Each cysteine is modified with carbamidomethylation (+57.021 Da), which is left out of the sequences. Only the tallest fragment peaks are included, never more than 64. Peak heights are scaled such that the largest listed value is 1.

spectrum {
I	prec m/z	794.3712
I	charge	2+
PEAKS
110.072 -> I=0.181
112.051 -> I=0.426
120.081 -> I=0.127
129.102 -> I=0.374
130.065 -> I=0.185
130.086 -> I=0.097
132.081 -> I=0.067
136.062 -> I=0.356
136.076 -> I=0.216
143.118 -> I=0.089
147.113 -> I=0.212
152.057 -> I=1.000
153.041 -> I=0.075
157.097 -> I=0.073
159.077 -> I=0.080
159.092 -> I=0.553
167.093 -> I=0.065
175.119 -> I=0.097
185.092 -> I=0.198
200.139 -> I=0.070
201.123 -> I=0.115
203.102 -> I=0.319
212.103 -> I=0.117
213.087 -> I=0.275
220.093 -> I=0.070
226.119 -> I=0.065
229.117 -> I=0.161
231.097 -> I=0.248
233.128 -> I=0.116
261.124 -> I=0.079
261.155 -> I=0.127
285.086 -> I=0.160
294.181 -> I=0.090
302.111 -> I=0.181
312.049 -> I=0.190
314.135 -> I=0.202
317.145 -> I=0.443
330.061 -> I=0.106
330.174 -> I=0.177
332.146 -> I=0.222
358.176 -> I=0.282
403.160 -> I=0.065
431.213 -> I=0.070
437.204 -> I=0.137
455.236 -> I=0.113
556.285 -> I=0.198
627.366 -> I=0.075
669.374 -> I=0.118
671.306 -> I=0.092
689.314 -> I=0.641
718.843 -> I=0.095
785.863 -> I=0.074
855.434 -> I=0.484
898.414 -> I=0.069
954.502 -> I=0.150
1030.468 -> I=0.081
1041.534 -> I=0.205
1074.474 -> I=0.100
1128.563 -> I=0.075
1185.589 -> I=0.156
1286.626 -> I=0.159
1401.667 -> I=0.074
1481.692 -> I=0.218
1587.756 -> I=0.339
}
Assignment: WDTGSSVGEITGHNK (prob. 0.99)
Mass error: -2.9 ppm | Intensity explained: 30% | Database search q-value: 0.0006 | Taxon: Mus musculus | Specificity: one end was not made by the enzyme
Identified fragments: 159.09 [imm(W)], 855.43 [y8], 129.10 [y1-18], 147.11 [y1], 1041.53 [y10], 556.29 [y5], 110.07 [imm(H)], 302.11 [b2], 1286.63 [y13], 1185.59 [y12], 954.50 [y9], 261.16 [y2], 669.37 [y6], 455.24 [y4], 130.09 [y1-17], 1128.56 [y11], 1401.67 [y14], 785.86 [precursor-17^2+], 403.16 [b3]

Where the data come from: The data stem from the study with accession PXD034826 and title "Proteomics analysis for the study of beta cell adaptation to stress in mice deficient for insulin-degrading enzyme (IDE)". The biological source of the sample is Mus musculus. Recorded for this sample: strain: NOD; material: pancreatic islets. Digestion enzyme: trypsin. Data acquired on timsTOF. Processing: isotope clusters collapsed and converted to charge 1; other peaks left as measured.